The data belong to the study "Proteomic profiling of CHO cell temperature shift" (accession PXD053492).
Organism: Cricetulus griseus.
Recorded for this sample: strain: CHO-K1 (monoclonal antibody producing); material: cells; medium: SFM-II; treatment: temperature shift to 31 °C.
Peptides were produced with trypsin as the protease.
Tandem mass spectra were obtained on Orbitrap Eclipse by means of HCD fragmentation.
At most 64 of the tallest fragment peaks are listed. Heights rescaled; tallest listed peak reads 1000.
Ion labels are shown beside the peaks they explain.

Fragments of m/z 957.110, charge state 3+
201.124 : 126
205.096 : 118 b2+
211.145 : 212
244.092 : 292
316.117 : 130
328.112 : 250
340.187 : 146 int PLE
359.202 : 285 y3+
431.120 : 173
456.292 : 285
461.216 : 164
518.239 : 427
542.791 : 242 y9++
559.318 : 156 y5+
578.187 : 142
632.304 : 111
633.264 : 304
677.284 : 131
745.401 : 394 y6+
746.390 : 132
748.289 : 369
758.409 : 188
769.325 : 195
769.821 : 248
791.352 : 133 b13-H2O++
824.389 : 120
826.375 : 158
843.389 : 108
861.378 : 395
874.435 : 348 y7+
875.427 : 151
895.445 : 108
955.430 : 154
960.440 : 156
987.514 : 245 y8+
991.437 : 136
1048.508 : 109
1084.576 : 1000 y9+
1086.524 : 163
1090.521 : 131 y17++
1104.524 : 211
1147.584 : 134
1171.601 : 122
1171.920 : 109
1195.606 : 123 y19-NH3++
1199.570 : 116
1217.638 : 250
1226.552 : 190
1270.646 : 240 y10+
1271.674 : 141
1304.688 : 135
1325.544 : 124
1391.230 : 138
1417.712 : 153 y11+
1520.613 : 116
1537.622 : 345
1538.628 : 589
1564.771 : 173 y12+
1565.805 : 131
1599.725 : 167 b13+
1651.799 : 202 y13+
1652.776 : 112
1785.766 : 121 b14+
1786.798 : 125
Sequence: FGEENIEVYHSFFWPLEWTVPSR (confidence 90%)
Formula: C138H185N31O37
Monoisotopic mass: 2868.3548 Da
Share of listed intensity explained: 33%
Bonds covered: 12 of 22
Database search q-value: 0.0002
Precursor neutral mass: 2868.308 Da
Stretches of unproven order: F1-G2, E3-I6, E7-H10, T19-V20, P21-R23